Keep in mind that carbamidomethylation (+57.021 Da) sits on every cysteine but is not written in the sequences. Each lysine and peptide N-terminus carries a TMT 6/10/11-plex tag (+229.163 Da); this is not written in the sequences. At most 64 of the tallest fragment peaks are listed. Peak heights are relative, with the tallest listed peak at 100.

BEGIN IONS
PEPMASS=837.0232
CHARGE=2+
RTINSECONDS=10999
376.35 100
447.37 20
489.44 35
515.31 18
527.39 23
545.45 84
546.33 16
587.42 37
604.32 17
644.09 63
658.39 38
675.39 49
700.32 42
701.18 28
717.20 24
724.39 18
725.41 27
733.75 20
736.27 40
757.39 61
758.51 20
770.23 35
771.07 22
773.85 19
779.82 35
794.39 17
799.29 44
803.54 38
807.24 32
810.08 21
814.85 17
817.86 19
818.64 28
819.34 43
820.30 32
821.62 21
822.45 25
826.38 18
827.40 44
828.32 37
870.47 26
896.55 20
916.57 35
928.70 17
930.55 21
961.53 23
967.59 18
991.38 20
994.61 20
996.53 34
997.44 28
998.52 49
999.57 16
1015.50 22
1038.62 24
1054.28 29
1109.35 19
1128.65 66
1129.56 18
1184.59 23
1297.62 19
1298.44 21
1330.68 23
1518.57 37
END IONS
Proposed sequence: LSDIVIQWLK, firm, 99%
Mods: only the fixed ones
Precursor error: -0.6 ppm
Share of listed intensity explained: 39%
Bond coverage: 8 of 9
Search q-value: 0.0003
Protein match: V-set domain-containing T-cell activation inhibitor 1 (VTCN1, Q7Z7D3)
Position in protein: 64-73
Species: Homo sapiens
Stretches of unproven order: S2-D3
Interpreted peaks:
ion	m/z
y1	376.35
y2	489.44
b3-H2O	527.39
b3	545.45
b3 iso1	546.33
b4	658.39
y3	675.39
b5	757.39
b5 iso1	758.51
y4	803.54
b6	870.47
y5	916.57
b7	998.52
b7 iso1	999.57
y6	1015.50
y7	1128.65
y7 iso1	1129.56
b8	1184.59
b9	1297.62
y9	1330.68

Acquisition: The analysed material came from Homo sapiens. Conditions of this sample: extract: streptavidin enrichment of proximity-biotinylated plasma membrane proteins. Proteolysis was carried out with trypsin. Mass spectrometer Orbitrap Fusion Lumos, fragmentation CID. Expect fragment mass errors of up to 0.5 m/z.